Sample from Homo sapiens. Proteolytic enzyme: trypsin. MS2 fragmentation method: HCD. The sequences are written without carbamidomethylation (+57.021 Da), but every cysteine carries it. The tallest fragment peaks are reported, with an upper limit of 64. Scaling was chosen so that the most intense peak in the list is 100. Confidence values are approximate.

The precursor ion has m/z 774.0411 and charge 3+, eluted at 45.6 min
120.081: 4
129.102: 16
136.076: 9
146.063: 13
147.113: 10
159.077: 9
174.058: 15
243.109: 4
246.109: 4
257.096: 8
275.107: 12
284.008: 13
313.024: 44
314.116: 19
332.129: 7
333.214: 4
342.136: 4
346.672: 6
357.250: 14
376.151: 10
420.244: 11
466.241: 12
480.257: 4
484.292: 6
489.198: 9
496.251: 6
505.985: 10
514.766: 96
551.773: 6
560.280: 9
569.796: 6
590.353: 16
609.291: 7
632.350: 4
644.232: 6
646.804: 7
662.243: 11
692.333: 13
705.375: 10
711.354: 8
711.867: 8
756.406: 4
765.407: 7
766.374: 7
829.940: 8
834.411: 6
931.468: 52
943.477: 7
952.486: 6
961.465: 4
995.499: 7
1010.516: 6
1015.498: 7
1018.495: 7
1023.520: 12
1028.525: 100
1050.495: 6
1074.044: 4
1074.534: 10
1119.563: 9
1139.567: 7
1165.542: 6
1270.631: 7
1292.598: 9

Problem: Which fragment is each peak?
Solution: 147.113 [y1], 333.214 [y3], 420.244 [y4], 590.353 [y6], 705.375 [y7], 834.411 [y8], 931.468 [y9], 466.241 [y9(2+)], 1028.525 [y10], 514.766 [y10(2+)], 1270.631 [y12], 756.406 [y14(2+)], 829.940 [y15(2+)], 1023.520 [y19(2+)], 1074.044 [y20(2+)], 174.058 [b1], 275.107 [b2], 332.129 [b3], 662.243 [b6], 1050.495 [b9], 1292.598 [b11], 646.804 [b11(2+)], 129.102 [y1-H2O], 1010.516 [y10-H2O], 1139.567 [y11-NH3], 569.796 [y11-H2O(2+)], 257.096 [b2-H2O], 314.116 [b3-H2O], 644.232 [b6-H2O], 146.063 [a1], 159.077 [TG internal], 243.109 [NQ internal], 246.109 [TGS internal], 484.292 [KLNQ internal], 609.291 [PPEDGI internal], 120.081 [immonium F]

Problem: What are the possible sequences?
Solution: [Acetyl]-MTGSNEFKLNQPPEDGISSVK
Assignment confidence: almost certain, 99%

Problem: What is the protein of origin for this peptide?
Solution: Mitotic checkpoint protein BUB3 (BUB3, O43684), residues 1 to 21.

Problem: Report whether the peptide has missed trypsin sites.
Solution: 1, C-terminal to K8.

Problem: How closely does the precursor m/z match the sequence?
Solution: The calculated m/z comes out at 774.0424, for an error of -1.6 ppm.

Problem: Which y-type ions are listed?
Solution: y1, y3, y4, y6, y7, y8, y9, y10, y12, y14, y15, y19 and y20.